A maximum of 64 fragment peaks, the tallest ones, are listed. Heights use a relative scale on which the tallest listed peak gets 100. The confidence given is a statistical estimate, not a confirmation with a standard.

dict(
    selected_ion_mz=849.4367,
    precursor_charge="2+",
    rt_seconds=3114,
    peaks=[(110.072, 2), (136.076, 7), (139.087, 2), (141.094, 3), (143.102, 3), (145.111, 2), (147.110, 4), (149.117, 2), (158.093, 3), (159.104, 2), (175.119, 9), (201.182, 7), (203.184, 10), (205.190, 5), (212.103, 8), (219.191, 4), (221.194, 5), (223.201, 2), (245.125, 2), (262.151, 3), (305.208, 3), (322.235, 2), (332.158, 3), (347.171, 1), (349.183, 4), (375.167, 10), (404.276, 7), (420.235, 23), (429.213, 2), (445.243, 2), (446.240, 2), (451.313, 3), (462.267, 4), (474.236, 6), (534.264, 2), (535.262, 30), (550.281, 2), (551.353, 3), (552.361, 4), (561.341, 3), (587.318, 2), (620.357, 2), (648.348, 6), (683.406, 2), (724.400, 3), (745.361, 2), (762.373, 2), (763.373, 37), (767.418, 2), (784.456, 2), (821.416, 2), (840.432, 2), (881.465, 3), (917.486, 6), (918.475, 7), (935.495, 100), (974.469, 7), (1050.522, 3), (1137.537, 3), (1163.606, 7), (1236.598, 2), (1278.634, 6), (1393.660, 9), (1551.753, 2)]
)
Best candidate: [iTRAQ8plex]-DDLDPNYVLSSR, 99%
PTMs: an iTRAQ 8-plex tag on the N-terminus
Molecular formula: C66[13C]7H116N19[15N]O26
Calculated mass: 1696.8575 Da
Error: +0.8 ppm
Cleavages seen: 10 of 11
Neutral mass: 1696.859 Da
Specificity: one end was not made by the enzyme
Matched peaks: 175.119 = y1, 262.151 = y2, 349.183 = y3, 462.267 = y4, 561.341 = y5, 724.400 = y6, 935.495 = y8, 1050.522 = y9, 1163.606 = y10, 1278.634 = y11, 420.235 = b1, 535.262 = b2, 648.348 = b3, 763.373 = b4, 974.469 = b6, 1137.537 = b7, 1236.598 = b8, 158.093 = y1-NH3, 245.125 = y2-NH3, 332.158 = y3-NH3, 445.243 = y4-NH3, 821.416 = y7-NH3, 917.486 = y8-H2O, 918.475 = y8-NH3, 745.361 = b4-H2O, 620.357 = a3, 840.432 = prec-H2O++, 212.103 = internal PN, 375.167 = internal PNY, 474.236 = internal PNYV, 587.318 = internal PNYVL, 136.076 = immonium Y

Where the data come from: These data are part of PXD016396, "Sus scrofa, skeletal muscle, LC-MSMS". Species of origin: Sus scrofa domesticus. Experimental condition: run type: fraction series; strain: Duroc x Landrace x Large White crossbred; material: longissimus dorsi skeletal muscle; multiplexed diets: control (1.31% lysine), lysine deficiency (0.83% lysine), lysine rescue, pooled reference; fraction: 10. Proteins were proteolysed with trypsin. For these measurements the instrument was Orbitrap Fusion and fragmentation was done by HCD.